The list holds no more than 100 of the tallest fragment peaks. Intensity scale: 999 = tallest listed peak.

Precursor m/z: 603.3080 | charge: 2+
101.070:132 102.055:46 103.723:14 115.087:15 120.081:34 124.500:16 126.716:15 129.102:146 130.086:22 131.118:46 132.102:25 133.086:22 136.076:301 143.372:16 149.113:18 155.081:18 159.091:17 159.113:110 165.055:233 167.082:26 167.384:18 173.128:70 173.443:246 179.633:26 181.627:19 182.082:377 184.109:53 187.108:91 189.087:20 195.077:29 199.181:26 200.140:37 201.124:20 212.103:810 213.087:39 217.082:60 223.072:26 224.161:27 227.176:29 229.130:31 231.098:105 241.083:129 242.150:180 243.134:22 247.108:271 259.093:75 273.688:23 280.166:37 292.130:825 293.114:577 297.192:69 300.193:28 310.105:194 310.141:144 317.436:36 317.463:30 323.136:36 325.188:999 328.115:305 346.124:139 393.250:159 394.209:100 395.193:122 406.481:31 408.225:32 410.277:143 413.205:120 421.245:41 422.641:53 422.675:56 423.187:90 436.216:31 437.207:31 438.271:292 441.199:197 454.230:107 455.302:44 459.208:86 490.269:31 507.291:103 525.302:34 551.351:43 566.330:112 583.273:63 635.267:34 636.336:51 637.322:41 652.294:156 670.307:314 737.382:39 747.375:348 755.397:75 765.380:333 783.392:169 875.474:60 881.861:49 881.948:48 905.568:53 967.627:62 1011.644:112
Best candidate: EESLPNLLQY
Confidence: very strong
Modifications: none
Chemical formula: C54H84N12O19
Precursor mass error: +3.2 ppm
Explained intensity: 51%
Source protein: Kelch-like protein 12 (KLHL12, Q53G59)
Protein positions: 212-221
Observed mass: 1204.601 Da
Order not fixed by the main ion series: P5-N6
Peak identities: 182.082 y1 | 310.141 y2 | 259.093 b2 | 346.124 b3 | 459.208 b4 | 670.307 b6 | 783.392 b7 | 292.130 y2-H2O | 293.114 y2-NH3 | 241.083 b2-H2O | 328.115 b3-H2O | 441.199 b4-H2O | 652.294 b6-H2O | 765.380 b7-H2O | 102.055 a1 | 231.098 a2 | 755.397 a7 | 325.188 int(LPN) | 438.271 int(LPNL) | 566.330 int(PNLLQ) | 101.070 Q immonium | 136.076 Y immonium

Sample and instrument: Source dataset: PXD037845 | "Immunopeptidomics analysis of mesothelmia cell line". Species: Homo sapiens. The peptides were measured without protease digestion. The peptides were measured on Orbitrap Fusion.